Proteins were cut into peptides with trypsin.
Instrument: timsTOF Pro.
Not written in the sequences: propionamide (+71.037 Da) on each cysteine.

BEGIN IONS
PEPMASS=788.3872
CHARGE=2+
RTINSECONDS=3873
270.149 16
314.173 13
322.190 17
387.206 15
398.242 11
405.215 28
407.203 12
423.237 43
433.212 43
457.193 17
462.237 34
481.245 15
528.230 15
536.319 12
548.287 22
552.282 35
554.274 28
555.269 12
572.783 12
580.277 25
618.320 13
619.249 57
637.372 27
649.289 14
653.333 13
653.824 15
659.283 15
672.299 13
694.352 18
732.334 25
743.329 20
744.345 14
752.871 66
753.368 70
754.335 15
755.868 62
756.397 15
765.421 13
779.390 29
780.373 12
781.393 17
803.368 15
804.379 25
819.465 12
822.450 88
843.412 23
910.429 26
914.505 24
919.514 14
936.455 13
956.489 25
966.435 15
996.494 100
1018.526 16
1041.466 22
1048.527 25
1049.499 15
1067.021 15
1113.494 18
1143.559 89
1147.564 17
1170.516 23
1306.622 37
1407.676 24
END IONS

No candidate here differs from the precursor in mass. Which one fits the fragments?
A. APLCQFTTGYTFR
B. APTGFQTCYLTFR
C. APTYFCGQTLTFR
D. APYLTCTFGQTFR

Best fit: C

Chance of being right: 0.99
What each peak is: y2+ = 322.190, y3+ = 423.237, y4+ = 536.319, y5+ = 637.372, y6+ = 765.421, y7+ = 822.450, y8+ = 996.494, y9+ = 1143.559, y10+ = 1306.622, y10++ = 653.824, y11+ = 1407.676, y12++ = 752.871, b3+ = 270.149, b4+ = 433.212, b5+ = 580.277, b6+ = 754.335, y12-NH3++ = 744.345, a4+ = 405.215, a5+ = 552.282, p-H2O++ = 779.390, y12++ isotope = 753.368